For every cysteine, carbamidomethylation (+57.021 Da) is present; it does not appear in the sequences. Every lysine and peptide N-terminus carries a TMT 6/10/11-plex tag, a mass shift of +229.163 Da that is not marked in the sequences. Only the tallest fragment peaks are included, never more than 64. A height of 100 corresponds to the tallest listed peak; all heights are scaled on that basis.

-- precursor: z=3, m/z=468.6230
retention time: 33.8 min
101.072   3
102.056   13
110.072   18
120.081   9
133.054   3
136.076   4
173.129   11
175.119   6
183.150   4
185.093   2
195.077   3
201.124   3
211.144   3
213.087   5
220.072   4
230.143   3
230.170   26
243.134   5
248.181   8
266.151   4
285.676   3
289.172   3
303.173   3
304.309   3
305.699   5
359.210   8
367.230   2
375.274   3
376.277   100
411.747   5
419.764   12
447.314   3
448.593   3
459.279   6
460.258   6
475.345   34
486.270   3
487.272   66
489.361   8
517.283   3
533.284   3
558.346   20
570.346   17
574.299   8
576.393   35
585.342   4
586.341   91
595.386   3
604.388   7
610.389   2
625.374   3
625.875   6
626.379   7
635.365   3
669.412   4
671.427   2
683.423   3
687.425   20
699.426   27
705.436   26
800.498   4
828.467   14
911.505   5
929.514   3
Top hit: EQVLETVK (prob. 99%)
Explained intensity: 71%
Backbone bonds with an ion: 7 of 7
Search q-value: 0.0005
From protein: Glutamyl aminopeptidase (Enpep, P50123)
Taxon: Rattus norvegicus
Marked peaks:
y1	376.277
y2	475.345
y3	576.393
y4	705.436
b1	359.210
b2	487.272
b3	586.341
b4	699.426
b5	828.467
b6	929.514
y4-H2O	687.425
b6-H2O	911.505
a2	459.279
a3	558.346
a4	671.427
int(TV-CO)	173.129
int(TV)	201.124
int(LE)	243.134
imm Q	101.072
imm E	102.056
intact tag	230.170

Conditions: The sample originates from Rattus norvegicus. Sample conditions: material: adenohypophysis; multiplexed conditions: negative control and GnRH (gonadorelin) treated. Enzyme: trypsin. Fragmentation by HCD; spectra measured on Q Exactive HF.